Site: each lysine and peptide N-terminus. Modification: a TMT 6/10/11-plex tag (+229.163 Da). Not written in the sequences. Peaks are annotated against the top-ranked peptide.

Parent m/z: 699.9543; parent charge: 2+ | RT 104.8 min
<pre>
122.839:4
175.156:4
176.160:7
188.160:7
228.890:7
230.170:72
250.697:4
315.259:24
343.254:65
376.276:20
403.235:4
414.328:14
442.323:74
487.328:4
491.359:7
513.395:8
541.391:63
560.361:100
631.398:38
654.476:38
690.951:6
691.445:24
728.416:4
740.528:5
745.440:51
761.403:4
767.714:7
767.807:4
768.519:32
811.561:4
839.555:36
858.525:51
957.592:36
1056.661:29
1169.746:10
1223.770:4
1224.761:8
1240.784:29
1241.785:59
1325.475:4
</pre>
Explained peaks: 376.276 is y1, 560.361 is y3, 631.398 is y4, 745.440 is y5, 858.525 is y6, 957.592 is y7, 1056.661 is y8, 343.254 is b1, 442.323 is b2, 541.391 is b3, 654.476 is b4, 768.519 is b5, 839.555 is b6, 728.416 is y5-NH3, 315.259 is a1, 414.328 is a2, 513.395 is a3, 740.528 is a5, 811.561 is a6, 690.951 is p-H2O^2+, 691.445 is p-NH3^2+, 230.170 is cleaved tag
Top candidate: LVVLNAPSK
Probability: 90%
Mods: only the fixed ones; Chemical formula: C59[13C]8H117N13[15N]2O16; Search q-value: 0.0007; Precursor neutral mass: 1397.894 Da

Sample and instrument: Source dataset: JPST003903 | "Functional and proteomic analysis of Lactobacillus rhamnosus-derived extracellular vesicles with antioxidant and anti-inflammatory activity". The biological source of the sample is Lacticaseibacillus rhamnosus. Sample details: strain: BS-Pro-8 (KCTC 15876BP); material: bacterial vesicles (extracellular vesicles and cell-derived vesicles, pooled); method: TMT 6-plex, nano-LC C18, Orbitrap Exploris 480; tmt channels: extracellular vesicles and cell-derived vesicles. The proteins underwent trypsin digestion. Fragmentation was carried out by HCD.